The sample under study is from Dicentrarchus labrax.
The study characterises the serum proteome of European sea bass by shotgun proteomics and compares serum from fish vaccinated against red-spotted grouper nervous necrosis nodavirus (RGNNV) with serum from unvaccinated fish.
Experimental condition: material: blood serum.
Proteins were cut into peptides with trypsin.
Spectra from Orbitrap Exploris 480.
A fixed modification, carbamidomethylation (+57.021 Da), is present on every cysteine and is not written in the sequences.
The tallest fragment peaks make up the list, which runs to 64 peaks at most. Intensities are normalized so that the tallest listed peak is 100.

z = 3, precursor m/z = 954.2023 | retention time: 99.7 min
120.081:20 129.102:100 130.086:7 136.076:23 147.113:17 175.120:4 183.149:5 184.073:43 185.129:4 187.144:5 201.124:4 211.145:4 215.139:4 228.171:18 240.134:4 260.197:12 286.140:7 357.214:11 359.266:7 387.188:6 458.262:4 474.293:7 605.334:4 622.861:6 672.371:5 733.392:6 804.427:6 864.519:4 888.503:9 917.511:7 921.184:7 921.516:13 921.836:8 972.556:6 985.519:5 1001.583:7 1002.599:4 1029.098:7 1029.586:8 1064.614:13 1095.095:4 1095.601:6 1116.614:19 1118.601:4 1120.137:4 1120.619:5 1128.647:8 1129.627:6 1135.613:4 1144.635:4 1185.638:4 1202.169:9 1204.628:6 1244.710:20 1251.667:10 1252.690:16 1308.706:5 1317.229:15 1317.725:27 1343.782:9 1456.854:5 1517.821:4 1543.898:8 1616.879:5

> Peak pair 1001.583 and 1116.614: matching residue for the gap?
A difference of 115.031 is observed; it matches aspartate (D), residue mass 115.027.

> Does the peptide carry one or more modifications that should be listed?
Modifications to report: none.

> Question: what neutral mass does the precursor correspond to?
2859.585 Da [(m/z − 1.00728) × 3].

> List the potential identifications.
VKETFQAITDALSLVKDLSEVVDVLK - confident, 99%

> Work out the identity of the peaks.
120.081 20 immonium F
129.102 100 y1-H2O
130.086 7 y1-NH3
136.076 23 ?
147.113 17 y1
175.120 4 ?
183.149 5 ?
184.073 43 ?
185.129 4 int(AI)
187.144 5 int(IT-CO)
201.124 4 int(LS)
211.145 4 b2-NH3
215.139 4 int(IT)
228.171 18 b2
240.134 4 ?
260.197 12 y2
286.140 7 ?
357.214 11 b3
359.266 7 y3
387.188 6 int(DALS)
458.262 4 b4
474.293 7 y4
605.334 4 b5
622.861 6 y11^2+
672.371 5 ?
733.392 6 b6
804.427 6 b7
864.519 4 y16^2+
888.503 9 y8
917.511 7 b8
921.184 7 y25^3+
921.516 13 b17-H2O^2+
921.836 8 ?
972.556 6 y18^2+
985.519 5 ?
1001.583 7 y9
1002.599 4 ?
1029.098 7 y19^2+
1029.586 8 ?
1064.614 13 y20^2+
1095.095 4 b20^2+
1095.601 6 b20^2+ M+1
1116.614 19 y10
1118.601 4 ?
1120.137 4 y21-NH3^2+
1120.619 5 ?
1128.647 8 y21^2+
1129.627 6 ?
1135.613 4 b21-H2O^2+
1144.635 4 b21^2+
1185.638 4 b22-NH3^2+
1202.169 9 y22^2+
1204.628 6 b11
1244.710 20 y11
1251.667 10 b23^2+
1252.690 16 y23^2+
1308.706 5 y24-NH3^2+
1317.229 15 y24^2+
1317.725 27 b12
1343.782 9 y12
1456.854 5 y13
1517.821 4 b14
1543.898 8 y14
1616.879 5 b15